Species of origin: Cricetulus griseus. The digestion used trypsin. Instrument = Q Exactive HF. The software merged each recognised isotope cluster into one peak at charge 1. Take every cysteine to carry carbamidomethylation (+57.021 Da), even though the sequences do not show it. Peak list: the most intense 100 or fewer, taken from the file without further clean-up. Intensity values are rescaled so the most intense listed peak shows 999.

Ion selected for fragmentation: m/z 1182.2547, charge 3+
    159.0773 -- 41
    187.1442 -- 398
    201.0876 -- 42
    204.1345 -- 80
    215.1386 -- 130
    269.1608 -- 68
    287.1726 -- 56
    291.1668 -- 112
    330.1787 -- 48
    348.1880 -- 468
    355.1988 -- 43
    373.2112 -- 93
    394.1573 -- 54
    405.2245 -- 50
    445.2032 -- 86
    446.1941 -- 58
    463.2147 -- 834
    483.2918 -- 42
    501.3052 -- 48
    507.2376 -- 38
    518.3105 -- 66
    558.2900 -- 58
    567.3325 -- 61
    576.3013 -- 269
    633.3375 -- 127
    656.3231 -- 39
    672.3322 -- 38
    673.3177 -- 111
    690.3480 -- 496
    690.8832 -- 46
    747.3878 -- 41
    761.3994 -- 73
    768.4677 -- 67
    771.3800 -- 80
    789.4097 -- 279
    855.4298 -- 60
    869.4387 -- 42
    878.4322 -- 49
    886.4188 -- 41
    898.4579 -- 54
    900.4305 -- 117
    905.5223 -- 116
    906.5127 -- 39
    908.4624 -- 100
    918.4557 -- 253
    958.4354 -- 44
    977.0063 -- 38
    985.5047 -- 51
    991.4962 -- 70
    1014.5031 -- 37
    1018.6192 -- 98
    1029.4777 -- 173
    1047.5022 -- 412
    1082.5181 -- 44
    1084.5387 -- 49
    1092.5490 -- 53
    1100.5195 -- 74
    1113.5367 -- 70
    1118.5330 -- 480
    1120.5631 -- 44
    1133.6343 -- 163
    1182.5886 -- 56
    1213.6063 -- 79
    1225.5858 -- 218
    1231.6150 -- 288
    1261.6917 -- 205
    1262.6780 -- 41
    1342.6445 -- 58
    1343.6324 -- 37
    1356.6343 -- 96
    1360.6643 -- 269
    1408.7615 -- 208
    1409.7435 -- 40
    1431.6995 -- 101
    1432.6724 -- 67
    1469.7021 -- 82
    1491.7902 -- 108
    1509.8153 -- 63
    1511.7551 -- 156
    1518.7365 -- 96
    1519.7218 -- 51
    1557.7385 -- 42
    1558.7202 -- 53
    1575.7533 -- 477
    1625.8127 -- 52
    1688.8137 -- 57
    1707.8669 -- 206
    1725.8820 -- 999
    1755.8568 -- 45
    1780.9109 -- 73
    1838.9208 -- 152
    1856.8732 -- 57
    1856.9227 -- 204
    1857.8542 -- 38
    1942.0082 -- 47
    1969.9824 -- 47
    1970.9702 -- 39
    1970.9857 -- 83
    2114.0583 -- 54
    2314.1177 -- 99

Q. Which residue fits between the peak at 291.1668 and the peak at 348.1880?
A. Observed 57.0212, residue mass 57.0215, matched to glycine (G).

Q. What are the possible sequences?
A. TIGTKPVAHIDQFTTDMLGSAELAEEVNLN[+0.9840]GSGK
P(correct): 99%
Could also be: -

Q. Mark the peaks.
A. 159.0773 int. GT, 187.1442 a2, 201.0876 int. AE, 204.1345 y2, 215.1386 b2, 269.1608 int. GTK-18, 287.1726 int. GTK, 291.1668 y3, 330.1787 y4-18, 348.1880 y4, 355.1988 b4-18, 373.2112 b4, 405.2245 int. PVAH, 445.2032 y5-18, 446.1941 y5-17, 463.2147 y5, 483.2918 b5-18, 501.3052 b5, 518.3105 int. PVAHI, 558.2900 y6-18, 576.3013 y6, 633.3375 int. PVAHID, 672.3322 y7-18, 673.3177 y7-17, 690.3480 y7, 768.4677 b8, 789.4097 y8, 900.4305 y9-18, 905.5223 b9, 918.4557 y9, 977.0063 b18-17^2+, 985.5047 b18^2+, 1018.6192 b10, 1029.4777 y10-18, 1047.5022 y10, 1084.5387 b21-17^2+, 1100.5195 y11-18, 1118.5330 y11, 1133.6343 b11, 1213.6063 y12-18, 1231.6150 y12, 1261.6917 b12, 1342.6445 y13-18, 1360.6643 y13, 1408.7615 b13, 1431.6995 y14, 1491.7902 b14-18, 1509.8153 b14, 1518.7365 y15, 1557.7385 y16-18, 1558.7202 y16-17, 1575.7533 y16, 1688.8137 y17, 1707.8669 b16-18, 1725.8820 b16, 1838.9208 b17-18, 1856.9227 b17, 1942.0082 a18, 1969.9824 b18, 1970.9702 b18 13C, 1970.9857 b18 13C, 2114.0583 b20, 2314.1177 b22

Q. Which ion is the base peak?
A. Ion b16 is the peak at m/z 1725.8820: the first 16 residues (TIGTKPVAHIDQFTTD), charge 1+.

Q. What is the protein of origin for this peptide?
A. T-complex protein 1 subunit delta (Cct4, A0A8C2MDL6), residues 339 to 372; number of other genes with the same peptide: 1.

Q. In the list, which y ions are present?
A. y2, y3, y4, y5, y6, y7, y8, y9, y10, y11, y12, y13, y14, y15, y16 and y17.